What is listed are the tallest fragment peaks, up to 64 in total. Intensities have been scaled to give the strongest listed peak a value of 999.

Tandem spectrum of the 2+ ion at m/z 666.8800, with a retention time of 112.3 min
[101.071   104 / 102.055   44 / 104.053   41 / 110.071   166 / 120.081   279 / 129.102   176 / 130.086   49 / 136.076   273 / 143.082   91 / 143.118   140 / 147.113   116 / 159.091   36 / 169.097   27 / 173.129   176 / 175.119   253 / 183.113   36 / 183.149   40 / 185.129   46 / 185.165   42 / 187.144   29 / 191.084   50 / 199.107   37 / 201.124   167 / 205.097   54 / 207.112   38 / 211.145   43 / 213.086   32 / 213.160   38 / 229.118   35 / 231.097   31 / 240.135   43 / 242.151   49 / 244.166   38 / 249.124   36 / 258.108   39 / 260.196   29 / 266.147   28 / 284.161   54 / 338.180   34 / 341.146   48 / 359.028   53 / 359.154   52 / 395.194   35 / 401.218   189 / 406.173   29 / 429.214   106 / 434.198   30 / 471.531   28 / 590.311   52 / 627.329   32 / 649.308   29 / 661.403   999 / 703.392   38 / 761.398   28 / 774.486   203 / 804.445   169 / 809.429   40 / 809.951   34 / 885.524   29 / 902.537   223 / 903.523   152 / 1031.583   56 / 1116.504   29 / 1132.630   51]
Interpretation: LSTEQIPILYR
Estimated confidence: 99%
Other contenders: n/a
Calculated monoisotopic mass: 1331.7449 Da | Precursor error: +0.4 ppm | Share of listed intensity explained: 53% | Cleavages seen: 7 of 10 | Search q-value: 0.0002 | Precursor neutral mass: 1331.745 Da
Marked peaks:
175.119  y1 +R
338.180  y2 +Y
661.403  y5 +PIL
774.486  y6 +I
902.537  y7 +Q
1031.583  y8 +E
1132.630  y9 +T
201.124  b2 +LS
885.524  y7-NH3
183.113  b2-H2O
284.161  b3-H2O
173.129  a2
183.149  int(IP-CO)
211.145  int(IP)
213.086  int(TE-H2O)
231.097  int(TE)
242.151  int(QI)
258.108  int(EQ)
341.146  int(TEQ-H2O)
359.154  int(TEQ)
101.071  Q immonium
102.055  E immonium
136.076  Y immonium

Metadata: The sample originates from Homo sapiens. Label-free proteomic comparison of the two craniopharyngioma subtypes, adamantinomatous (ACP) and papillary (PCP), using frozen tumor tissue. Six ACP and six PCP tumors were each analysed by single-run LC-MS/MS to find subtype-associated protein changes. The sample: material: tumor tissue; clinical group: adamantinomatous craniopharyngioma. The proteins underwent trypsin digestion. Spectra were recorded on Q Exactive Plus using HCD fragmentation.